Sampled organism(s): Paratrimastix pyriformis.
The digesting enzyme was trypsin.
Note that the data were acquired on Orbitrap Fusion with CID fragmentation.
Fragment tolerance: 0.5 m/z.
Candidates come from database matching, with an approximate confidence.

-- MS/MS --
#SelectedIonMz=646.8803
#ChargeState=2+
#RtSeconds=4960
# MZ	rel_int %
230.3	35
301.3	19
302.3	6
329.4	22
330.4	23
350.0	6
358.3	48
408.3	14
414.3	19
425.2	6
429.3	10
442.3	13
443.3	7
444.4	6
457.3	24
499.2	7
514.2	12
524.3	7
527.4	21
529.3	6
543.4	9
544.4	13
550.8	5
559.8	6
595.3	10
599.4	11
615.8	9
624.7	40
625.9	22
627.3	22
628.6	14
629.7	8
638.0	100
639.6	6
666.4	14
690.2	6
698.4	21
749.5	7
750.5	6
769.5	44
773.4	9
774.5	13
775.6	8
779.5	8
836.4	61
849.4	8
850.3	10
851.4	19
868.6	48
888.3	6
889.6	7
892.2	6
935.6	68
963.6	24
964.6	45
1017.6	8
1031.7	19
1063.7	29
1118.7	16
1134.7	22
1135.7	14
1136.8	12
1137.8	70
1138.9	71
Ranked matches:
#1 [TMT6plex]-QVGLAAVYSR 99%
Modifications: a TMT 6/10/11-plex tag on the N-terminus; Formula: C55[13C]4H98N15[15N]O16; Calculated mass: 1291.7451 Da; Share of listed intensity explained: 47%; Backbone bonds with an ion: 9 of 9; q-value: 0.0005; Taxon: Paratrimastix pyriformis; Measured neutral mass: 1291.746 Da; Order not shown by the fragments: none
Ion assignments:
330.4  a_1
358.3  b_1
408.3  y_3-NH3
425.2  y_3
429.3  a_2
457.3  b_2
514.2  b_3
524.3  y_4
595.3  y_5
599.4  a_4
627.3  b_4
638.0  prec-H2O^2
666.4  y_6
698.4  b_5
769.5  b_6
779.5  y_7
836.4  y_8
851.4  b_7-NH3
868.6  b_7
935.6  y_9
1031.7  b_8
1118.7  b_9